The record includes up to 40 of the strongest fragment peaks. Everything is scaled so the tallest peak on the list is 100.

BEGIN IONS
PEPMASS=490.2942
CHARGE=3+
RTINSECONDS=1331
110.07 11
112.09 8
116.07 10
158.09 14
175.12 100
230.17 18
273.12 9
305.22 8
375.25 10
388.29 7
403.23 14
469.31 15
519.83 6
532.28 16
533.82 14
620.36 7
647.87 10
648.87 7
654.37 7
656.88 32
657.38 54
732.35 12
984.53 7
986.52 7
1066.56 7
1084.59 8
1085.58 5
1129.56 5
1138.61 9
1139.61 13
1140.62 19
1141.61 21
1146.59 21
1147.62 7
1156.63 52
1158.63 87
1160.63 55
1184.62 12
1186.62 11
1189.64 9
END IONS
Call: [+304.2071]-K[+304.2071]AEELDR (95%)
Chemical formula: C51[13C]14H111N13[15N]4O20; Bond coverage: 4 of 6; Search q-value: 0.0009; Observed mass: 1467.861 Da
Annotation:
y1: 175.12
y4: 532.28
b3^2+: 469.31
y1-NH3: 158.09
b4^2+: 533.82
y3: 403.23
y6: 732.35
b6^2+: 647.87
y2-NH3: 273.12
whole tag: 305.22
imm(R-NH3): 112.09

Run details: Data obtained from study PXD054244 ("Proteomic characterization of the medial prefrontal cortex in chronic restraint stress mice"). The sample analysed here came from Mus musculus. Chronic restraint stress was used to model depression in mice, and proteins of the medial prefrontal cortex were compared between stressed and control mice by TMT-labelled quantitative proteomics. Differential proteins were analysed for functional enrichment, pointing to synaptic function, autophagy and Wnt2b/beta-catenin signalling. Enzymatic digestion was performed using trypsin. Measurements were performed with Orbitrap Fusion Lumos as the instrument.